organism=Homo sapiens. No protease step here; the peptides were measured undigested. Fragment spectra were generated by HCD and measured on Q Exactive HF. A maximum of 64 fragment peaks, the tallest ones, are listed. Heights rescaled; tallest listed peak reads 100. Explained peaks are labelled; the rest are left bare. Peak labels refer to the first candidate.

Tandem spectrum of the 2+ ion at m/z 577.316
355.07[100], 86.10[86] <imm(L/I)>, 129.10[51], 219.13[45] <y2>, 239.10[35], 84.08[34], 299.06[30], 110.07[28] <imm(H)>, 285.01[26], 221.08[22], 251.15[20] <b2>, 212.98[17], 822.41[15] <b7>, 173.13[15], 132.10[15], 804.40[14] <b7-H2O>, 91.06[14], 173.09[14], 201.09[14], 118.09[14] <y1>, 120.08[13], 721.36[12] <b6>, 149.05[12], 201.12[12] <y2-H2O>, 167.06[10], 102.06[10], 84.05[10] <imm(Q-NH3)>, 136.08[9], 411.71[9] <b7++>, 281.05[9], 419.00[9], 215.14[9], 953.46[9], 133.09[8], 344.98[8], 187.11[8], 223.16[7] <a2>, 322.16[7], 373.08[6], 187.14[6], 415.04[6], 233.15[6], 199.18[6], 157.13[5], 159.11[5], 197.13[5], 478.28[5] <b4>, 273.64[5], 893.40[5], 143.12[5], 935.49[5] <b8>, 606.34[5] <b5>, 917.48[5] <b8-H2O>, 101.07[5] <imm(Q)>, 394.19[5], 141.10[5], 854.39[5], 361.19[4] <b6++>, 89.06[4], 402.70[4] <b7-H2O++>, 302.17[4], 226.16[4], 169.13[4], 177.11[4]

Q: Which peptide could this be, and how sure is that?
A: HLLNQDTLTV (99%)

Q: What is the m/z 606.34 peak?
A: The peak at m/z 606.34 comes from b5, that is, the first 5 residues (HLLNQ), charge 1+.